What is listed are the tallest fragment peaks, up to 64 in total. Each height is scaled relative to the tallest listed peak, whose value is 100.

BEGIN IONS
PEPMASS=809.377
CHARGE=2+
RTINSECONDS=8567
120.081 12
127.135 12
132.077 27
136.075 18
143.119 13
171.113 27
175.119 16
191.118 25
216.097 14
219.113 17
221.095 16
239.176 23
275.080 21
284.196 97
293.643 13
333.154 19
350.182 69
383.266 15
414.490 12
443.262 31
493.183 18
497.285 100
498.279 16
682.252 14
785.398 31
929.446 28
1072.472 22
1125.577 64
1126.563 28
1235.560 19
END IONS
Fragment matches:
m/z 1125.577: y11
m/z 785.398: y7
m/z 443.262: y4
m/z 929.446: y9
m/z 191.118: a2
m/z 333.154: b3
m/z 493.183: b4
m/z 219.113: b2
m/z 120.081: Imm-F
Assignment: AFNC(cam)PVGSPMNPAQK
Certainty: very likely, 90%
Modifications: carbamidomethylation on C4
Intensity explained: 29%
Bonds covered: 6 of 14
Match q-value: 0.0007
Neutral mass: 1616.739 Da

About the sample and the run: Derived from Trichoplax sp. H2. Recorded for this sample: material: whole animals. The protein sample was treated with trypsin for digestion. Instrument and fragmentation method: Q Exactive, HCD.